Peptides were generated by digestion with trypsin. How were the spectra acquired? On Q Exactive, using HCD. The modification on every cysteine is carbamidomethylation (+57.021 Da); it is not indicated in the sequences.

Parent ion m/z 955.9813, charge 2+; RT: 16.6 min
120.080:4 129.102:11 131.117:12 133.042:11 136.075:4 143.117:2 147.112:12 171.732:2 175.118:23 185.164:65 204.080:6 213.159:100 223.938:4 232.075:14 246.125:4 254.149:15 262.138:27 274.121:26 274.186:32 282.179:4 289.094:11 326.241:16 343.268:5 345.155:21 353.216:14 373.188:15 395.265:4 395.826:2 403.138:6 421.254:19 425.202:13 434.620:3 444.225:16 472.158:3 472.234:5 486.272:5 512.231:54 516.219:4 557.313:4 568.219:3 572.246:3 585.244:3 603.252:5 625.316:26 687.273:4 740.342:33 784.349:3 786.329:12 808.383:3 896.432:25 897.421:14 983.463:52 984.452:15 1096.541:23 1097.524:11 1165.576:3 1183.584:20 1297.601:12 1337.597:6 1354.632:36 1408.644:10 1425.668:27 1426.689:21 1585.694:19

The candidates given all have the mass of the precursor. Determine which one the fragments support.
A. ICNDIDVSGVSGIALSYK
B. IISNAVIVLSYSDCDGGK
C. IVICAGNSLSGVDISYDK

Candidate C: IVICAGNSLSGVDISYDK.

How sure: near certain
Matched peaks:
b2	213.159
a2	185.164
y4	512.231
y9	983.463
y13	1354.632
y6	740.342
y2	262.138
y14	1425.668
y5	625.316
internal-IC	274.121
y8	896.432
y10	1096.541
internal-ICA	345.155
y11	1183.584
y15	1585.694
internal-VICA	444.225
b3	326.241
internal-VIC	373.188
internal-CA	232.075
y3	425.202
y12	1297.601
y1	147.112
internal-CAG	289.094
y1-H2O	129.102
imm. C(cam)	133.042
y14-NH3	1408.644
internal-CAGN	403.138
internal-CA-CO	204.080
y13-NH3	1337.597
b4	486.272
imm. Y	136.075
b5	557.313
internal-IC-CO	246.125
y15-H2O++	784.349
y11-H2O	1165.576